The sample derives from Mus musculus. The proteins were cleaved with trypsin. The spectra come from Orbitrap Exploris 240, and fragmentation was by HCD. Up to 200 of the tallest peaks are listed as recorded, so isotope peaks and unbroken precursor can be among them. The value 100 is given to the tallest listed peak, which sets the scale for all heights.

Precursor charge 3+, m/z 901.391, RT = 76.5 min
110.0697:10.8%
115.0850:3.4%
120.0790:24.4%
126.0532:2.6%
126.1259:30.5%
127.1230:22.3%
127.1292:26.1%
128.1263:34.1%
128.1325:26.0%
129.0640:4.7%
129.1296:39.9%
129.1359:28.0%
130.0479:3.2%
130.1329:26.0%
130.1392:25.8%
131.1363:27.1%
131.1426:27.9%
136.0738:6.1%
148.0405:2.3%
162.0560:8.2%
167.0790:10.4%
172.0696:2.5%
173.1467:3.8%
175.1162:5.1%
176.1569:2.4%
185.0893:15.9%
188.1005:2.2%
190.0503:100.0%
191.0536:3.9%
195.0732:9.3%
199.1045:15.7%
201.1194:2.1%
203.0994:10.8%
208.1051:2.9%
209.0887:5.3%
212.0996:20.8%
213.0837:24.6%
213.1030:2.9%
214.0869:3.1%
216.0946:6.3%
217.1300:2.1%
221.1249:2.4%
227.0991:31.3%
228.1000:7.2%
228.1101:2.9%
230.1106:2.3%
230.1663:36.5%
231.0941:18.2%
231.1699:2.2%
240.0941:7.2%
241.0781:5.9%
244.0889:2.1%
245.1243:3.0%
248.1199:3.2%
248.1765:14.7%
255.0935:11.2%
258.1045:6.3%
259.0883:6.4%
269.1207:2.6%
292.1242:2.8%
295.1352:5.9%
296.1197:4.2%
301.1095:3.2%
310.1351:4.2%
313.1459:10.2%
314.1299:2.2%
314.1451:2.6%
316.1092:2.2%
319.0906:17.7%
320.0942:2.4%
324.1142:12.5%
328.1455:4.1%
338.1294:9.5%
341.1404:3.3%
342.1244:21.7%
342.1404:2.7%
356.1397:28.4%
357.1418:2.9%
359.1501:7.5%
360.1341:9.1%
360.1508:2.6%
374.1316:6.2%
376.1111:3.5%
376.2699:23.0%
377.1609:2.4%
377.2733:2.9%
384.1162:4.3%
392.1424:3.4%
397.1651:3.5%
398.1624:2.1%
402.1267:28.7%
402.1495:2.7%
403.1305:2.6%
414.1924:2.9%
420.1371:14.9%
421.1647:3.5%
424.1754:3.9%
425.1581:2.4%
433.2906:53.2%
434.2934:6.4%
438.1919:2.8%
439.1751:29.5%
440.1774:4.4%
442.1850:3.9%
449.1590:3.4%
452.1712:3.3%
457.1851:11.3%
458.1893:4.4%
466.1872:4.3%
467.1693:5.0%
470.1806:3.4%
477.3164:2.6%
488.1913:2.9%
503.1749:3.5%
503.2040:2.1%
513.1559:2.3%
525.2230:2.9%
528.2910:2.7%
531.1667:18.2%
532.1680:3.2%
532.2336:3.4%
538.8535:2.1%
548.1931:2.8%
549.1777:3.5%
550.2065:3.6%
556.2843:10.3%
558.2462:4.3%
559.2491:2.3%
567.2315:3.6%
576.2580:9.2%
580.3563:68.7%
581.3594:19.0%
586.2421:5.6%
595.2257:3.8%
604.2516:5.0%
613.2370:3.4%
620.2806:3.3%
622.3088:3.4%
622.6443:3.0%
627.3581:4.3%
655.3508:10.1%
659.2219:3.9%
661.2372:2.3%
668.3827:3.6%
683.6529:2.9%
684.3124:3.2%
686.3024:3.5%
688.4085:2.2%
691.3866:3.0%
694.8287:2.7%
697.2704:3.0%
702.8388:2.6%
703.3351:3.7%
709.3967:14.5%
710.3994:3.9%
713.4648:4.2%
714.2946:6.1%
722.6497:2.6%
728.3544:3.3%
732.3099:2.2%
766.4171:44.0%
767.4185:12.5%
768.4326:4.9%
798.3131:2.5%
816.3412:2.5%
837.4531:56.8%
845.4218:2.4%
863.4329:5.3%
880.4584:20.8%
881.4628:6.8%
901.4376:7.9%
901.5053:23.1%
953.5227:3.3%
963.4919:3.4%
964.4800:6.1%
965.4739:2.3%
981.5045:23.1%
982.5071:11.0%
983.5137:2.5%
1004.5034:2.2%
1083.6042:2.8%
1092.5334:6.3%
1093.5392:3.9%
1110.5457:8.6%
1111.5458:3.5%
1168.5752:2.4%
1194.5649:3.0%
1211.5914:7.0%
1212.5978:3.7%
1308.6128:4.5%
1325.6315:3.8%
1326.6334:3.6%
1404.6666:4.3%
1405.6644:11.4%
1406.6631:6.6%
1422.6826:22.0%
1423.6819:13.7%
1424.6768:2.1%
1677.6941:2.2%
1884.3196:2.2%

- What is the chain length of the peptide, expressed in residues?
  It contains 21 residues.

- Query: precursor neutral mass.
  2701.151 Da, from (m/z − 1.00728) × 3.

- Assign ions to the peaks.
  376.2699 (y1), 433.2906 (y2), 580.3563 (y3), 709.3967 (y4), 766.4171 (y5), 880.4584 (y6), 981.5045 (y7), 1110.5457 (y8), 1211.5914 (y9), 1325.6315 (y10), 1422.6826 (y11), 190.0503 (b1), 319.0906 (b2), 420.1371 (b3), 549.1777 (b4), 691.3866 (y4-H2O), 863.4329 (y6-NH3), 963.4919 (y7-H2O), 964.4800 (y7-NH3), 1092.5334 (y8-H2O), 1194.5649 (y9-NH3), 1308.6128 (y10-NH3), 1404.6666 (y11-H2O), 1405.6644 (y11-NH3), 702.8388 (y11-H2O^2), 703.3351 (y11-NH3^2), 255.0935 (b2-CH4SO), 356.1397 (b3-CH4SO), 402.1267 (b3-H2O), 531.1667 (b4-H2O), 613.2370 (b5-CH4SO), 659.2219 (b5-H2O), 162.0560 (a1), 392.1424 (a3), 172.0696 (NG internal), 188.1005 (NT-CO internal), 199.1045 (PE-CO internal), 203.0994 (ET-CO internal), 209.0887 (PE-H2O internal), 212.0996 (PN internal), 213.0837 (ET-H2O internal), 216.0946 (NT internal), 217.1300 (FP-CO internal), 227.0991 (PE internal), 230.1106 (EQ-CO internal), 231.0941 (ET internal), 240.0941 (EQ-H2O internal), 241.0781 (EE-H2O internal), 245.1243 (FP internal), 258.1045 (EQ internal), 259.0883 (EE internal), 295.1352 (PNT-H2O internal), 301.1095 (NGE internal), 313.1459 (PNT internal), 341.1404 (TEQ-H2O internal), 342.1244 (ETE-H2O internal), 359.1501 (TEQ internal), 360.1341 (ETE internal), 442.1850 (PNTE internal), 457.1851 (PEET internal), 488.1913 (ETEQ internal), 604.2516 (PEETF internal), 120.0790 (F immonium), 230.1663 (intact tag), 126.1259 (reporter ion), 127.1230 (reporter ion), 127.1292 (reporter ion), 128.1263 (reporter ion), 128.1325 (reporter ion), 129.1296 (reporter ion), 129.1359 (reporter ion), 130.1329 (reporter ion), 130.1392 (reporter ion), 131.1363 (reporter ion), 131.1426 (reporter ion), 191.0536 (b1+i), 213.1030 (PN internal+i), 214.0869 (ET-H2O internal+i), 228.1000 (PE internal+i), 231.1699 (intact tag+i), 320.0942 (b2+i), 357.1418 (b3-CH4SO+i), 360.1508 (TEQ internal+i), 377.2733 (y1+i), 403.1305 (b3-H2O+i), 434.2934 (y2+i), 458.1893 (PEET internal+i), 532.1680 (b4-H2O+i), 581.3594 (y3+i), 710.3994 (y4+i), 767.4185 (y5+i), 881.4628 (y6+i), 982.5071 (y7+i), 983.5137 (y7+2i), 1093.5392 (y8-H2O+i), 1111.5458 (y8+i), 1212.5978 (y9+i), 1326.6334 (y10+i), 1406.6631 (y11-NH3+i), 1423.6819 (y11+i), 1424.6768 (y11+2i)

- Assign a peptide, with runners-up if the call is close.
  [+42.0106]-M[+15.9949]ETEQPEETFPNTETNGEFGK[+229.1629]
ID confidence: 0.99
Next best: none

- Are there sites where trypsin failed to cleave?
  The peptide contains none.

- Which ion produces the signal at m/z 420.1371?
  m/z 420.1371, ion b3, the first 3 residues (MET), charge 1+.

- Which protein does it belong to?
  Heterogeneous nuclear ribonucleoprotein K (Hnrnpk, P61979), residues 1 to 21.

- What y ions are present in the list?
  y1, y2, y3, y4, y5, y6, y7, y8, y9, y10 and y11.